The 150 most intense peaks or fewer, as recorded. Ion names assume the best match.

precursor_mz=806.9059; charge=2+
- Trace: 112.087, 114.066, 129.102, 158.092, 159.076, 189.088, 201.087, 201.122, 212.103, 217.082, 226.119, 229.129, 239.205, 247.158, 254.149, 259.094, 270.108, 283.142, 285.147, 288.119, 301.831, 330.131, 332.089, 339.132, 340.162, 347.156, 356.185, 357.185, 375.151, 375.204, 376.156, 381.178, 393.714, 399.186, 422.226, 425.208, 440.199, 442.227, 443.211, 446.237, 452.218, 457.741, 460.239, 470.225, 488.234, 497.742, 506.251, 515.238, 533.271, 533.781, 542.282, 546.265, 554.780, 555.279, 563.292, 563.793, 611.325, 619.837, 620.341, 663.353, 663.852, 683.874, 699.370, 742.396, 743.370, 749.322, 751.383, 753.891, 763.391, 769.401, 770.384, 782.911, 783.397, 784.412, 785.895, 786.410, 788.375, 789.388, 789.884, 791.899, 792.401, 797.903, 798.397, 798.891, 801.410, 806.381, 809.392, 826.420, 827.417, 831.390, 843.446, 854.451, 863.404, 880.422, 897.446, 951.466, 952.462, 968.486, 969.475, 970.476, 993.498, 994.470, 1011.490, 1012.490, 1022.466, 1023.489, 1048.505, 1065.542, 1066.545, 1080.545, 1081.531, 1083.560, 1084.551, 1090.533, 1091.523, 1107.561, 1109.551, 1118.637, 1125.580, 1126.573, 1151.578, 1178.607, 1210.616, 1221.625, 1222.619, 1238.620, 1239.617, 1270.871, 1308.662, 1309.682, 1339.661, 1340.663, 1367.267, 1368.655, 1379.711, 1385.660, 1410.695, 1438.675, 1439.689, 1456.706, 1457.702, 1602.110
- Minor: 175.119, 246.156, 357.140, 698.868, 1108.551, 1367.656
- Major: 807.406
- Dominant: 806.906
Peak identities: imm. R-NH3 (112.087) | y1-NH3 (158.092) | int. AS (159.076) | y1 (175.119) | a2 (189.088) | int. EA (201.087) | int. SL (201.122) | int. PN (212.103) | b2 (217.082) | int. AGP (226.119) | y2-NH3 (229.129) | y2 (246.156) | y2 iso1 (247.158) | b3-H2O (270.108) | int. PNA (283.142) | b3 (288.119) | int. PNAG (340.162) | a4 (347.156) | b4-H2O (357.140) | b4 (375.151) | y3 (375.204) | b4 iso1 (376.156) | y8(2+) (422.226) | y4 (446.237) | y9(2+) (457.741) | a5 (460.239) | b5-H2O (470.225) | b5 (488.234) | y10-NH3(2+) (506.251) | y5 (533.271) | y11-NH3(2+) (554.780) | y11-NH3(2+) iso1 (555.279) | y11(2+) (563.292) | y11(2+) iso1 (563.793) | y12-NH3(2+) (611.325) | y12(2+) (619.837) | y12(2+) iso1 (620.341) | y13(2+) (663.353) | y13(2+) iso1 (663.852) | y14(2+) (698.868) | y14(2+) iso1 (699.370) | y15(2+) (763.391) | y7-NH3 (769.401) | y7 (786.410) | p-H2O(2+) (797.903) | p(2+) (806.906) | p(2+) iso1 (807.406) | b9-H2O (809.392) | y8-NH3 (826.420) | y8-NH3 iso1 (827.417) | y8 (843.446) | y9-NH3 (897.446) | y10-NH3 (1011.490) | y10-NH3 iso1 (1012.490) | b11 (1080.545) | y11-H2O (1107.561) | y11-NH3 (1108.551) | y11-NH3 iso1 (1109.551) | y11 (1125.580) | a13 (1210.616) | y12-NH3 (1221.625) | y12-NH3 iso1 (1222.619) | b13 (1238.620) | b13 iso1 (1239.617) | y13-NH3 (1308.662) | a14 (1339.661) | a14 iso1 (1340.663) | b14 (1367.656) | b14 iso1 (1368.655) | y14-NH3 (1379.711) | a15 (1410.695) | b15 (1438.675) | b15 iso1 (1439.689)
Candidate peptides:
#1 SEASLPNAGPRSAEAR	0.99
Elemental formula: C65H109N23O25 | Bond coverage: 13 of 15 | Residues whose order the peaks leave open: P6-N7, P10-R11

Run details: Experimental condition: run type: standard. The technique used to fragment the peptides was HCD. Sample: chemically synthesised peptides.